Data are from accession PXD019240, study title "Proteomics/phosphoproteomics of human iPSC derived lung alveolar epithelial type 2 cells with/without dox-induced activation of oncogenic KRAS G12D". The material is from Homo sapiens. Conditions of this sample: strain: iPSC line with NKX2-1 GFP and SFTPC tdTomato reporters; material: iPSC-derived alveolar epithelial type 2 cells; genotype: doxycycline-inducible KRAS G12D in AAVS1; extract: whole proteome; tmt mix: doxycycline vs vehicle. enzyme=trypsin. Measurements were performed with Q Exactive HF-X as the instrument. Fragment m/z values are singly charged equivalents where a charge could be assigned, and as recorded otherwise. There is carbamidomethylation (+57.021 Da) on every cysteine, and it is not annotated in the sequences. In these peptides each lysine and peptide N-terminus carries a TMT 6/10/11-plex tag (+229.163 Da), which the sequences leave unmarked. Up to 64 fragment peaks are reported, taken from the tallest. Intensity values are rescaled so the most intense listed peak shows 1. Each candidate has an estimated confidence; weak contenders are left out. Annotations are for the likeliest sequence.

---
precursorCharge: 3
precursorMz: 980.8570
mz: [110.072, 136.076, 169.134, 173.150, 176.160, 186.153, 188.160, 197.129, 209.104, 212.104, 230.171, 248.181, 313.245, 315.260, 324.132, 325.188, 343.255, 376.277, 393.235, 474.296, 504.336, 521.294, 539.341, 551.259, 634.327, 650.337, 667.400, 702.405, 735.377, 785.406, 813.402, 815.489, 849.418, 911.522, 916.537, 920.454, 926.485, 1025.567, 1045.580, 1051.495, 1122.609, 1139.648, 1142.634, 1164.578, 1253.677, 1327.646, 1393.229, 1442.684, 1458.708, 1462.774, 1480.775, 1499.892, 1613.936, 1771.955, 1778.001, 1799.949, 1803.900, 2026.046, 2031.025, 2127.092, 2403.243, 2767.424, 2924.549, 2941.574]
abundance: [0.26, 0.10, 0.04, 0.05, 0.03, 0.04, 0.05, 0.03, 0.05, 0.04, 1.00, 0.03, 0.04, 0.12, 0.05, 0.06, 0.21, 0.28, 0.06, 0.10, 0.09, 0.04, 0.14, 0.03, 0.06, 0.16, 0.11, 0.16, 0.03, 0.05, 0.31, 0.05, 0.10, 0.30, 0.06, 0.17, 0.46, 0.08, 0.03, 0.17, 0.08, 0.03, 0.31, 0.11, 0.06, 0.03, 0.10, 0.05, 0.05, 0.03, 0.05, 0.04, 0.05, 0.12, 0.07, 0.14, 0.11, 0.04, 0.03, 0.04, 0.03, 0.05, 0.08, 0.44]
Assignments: {"y1 +K": 376.277, "y2 +Y": 539.341, "y3 +Y": 702.405, "y4 +I": 815.489, "y5 +T": 916.537, "y6 +E": 1045.580, "y7 +P": 1142.634, "y8 +K": 1499.892, "y9 +N": 1613.936, "b1 +L": 343.255, "b2 +M": 474.296, "b3 +C": 634.327, "b4 +T": 735.377, "b5 +N": 849.418, "b6 +A": 920.454, "b7 +M": 1051.495, "b8 +I": 1164.578, "b9 +Y": 1327.646, "a1": 315.260, "Y immonium": 136.076, "intact tag": 230.171}
Match: LMCTNAMIYNKPETIYYK
Reliability: confident
Modified residues: only the fixed ones; Chemical formula: C125[13C]12H217N26[15N]3O35S3; Precursor error: -2.6 ppm; Matched intensity: 45%; Backbone bonds with an ion: 17 of 17; Species: Homo sapiens; Order not fixed by the main ion series: none